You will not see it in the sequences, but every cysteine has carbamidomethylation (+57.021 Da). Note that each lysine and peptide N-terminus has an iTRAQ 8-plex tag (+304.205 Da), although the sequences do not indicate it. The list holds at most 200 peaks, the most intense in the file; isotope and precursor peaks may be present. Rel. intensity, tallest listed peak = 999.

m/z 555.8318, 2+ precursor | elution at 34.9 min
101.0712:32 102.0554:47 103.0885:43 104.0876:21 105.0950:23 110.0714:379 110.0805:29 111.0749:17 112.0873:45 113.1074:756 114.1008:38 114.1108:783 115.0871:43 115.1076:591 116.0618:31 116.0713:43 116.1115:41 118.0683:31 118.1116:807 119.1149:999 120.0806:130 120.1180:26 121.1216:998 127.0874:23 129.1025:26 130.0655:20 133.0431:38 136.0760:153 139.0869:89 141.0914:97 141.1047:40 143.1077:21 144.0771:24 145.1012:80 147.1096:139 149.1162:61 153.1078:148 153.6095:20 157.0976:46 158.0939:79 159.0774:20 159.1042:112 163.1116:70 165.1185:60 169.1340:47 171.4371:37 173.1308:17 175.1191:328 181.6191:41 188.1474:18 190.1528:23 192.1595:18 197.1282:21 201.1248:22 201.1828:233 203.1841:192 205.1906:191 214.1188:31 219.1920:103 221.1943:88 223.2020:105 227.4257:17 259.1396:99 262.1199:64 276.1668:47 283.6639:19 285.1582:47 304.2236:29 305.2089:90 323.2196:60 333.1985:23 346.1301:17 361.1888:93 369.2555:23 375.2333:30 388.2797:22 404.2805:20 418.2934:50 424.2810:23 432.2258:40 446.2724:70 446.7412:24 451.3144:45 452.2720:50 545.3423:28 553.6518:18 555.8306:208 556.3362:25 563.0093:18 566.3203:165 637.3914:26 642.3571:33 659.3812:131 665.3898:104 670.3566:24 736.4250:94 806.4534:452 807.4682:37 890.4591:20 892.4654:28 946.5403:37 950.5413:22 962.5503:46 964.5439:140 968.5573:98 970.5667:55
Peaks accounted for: 175.1191 y(1) +R, 276.1668 y(2) +T, 375.2333 y(3) +V, 446.2724 y(4) +A, 545.3423 y(5) +V, 659.3812 y(6) +N, 452.2720 b(1) +F, 566.3203 b(2) +N, 665.3898 b(3) +V, 736.4250 b(4) +A, 158.0939 y(1)-NH3, 259.1396 y(2)-NH3, 642.3571 y(6)-NH3, 424.2810 a(1), 637.3914 a(3), 555.8306 precursor²⁺, 112.0873 imm. R-NH3, 305.2089 cleaved tag, 113.1074 reporter ion, 114.1108 reporter ion, 115.1076 reporter ion, 116.1115 reporter ion, 118.1116 reporter ion, 119.1149 reporter ion, 120.1180 reporter ion, 121.1216 reporter ion, 556.3362 precursor²⁺ M+1
Leading candidate: FNVAVTR
Confidence: 99%
Modifications: only the fixed ones; Elemental formula: C43[13C]7H83N14[15N]O13; Intensity explained: 57%; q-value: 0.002; Order taken from the database: none

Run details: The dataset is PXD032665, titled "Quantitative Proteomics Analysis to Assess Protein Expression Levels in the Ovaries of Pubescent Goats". Derived from Capra hircus. The proteins were cleaved with trypsin. Run on Q Exactive HF.